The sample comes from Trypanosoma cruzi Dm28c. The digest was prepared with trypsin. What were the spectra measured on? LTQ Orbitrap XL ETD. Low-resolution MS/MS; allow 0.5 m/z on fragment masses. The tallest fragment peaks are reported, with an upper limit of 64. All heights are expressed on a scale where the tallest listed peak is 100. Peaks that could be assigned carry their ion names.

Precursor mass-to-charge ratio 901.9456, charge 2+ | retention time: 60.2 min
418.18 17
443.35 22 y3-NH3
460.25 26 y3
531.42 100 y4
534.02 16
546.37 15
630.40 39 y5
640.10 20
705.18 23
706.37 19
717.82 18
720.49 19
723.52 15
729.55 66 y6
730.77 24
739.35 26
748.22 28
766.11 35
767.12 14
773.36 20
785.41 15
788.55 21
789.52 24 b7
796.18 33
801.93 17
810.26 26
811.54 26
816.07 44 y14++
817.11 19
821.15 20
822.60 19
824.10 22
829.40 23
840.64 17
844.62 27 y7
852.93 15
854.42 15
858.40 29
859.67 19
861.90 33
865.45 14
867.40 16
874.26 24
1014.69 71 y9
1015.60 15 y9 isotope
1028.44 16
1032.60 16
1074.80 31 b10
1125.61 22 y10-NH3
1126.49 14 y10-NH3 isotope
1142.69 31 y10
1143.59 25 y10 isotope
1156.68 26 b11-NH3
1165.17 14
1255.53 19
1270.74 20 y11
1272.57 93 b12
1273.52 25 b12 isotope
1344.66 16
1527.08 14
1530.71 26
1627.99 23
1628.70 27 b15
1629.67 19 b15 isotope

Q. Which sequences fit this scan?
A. GDM[+15.9949]VNQQIGDVVAWVR [98%]

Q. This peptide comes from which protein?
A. Prostaglandin F2alpha synthase (TCDM_00059, V5BT91), residues 288 to 303.

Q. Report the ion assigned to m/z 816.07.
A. The ion y14++ gives the peak at m/z 816.07; it corresponds to the last 14 residues (MVNQQIGDVVAWVR), charge 2+.

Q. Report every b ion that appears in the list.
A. b7, b10, b12 and b15.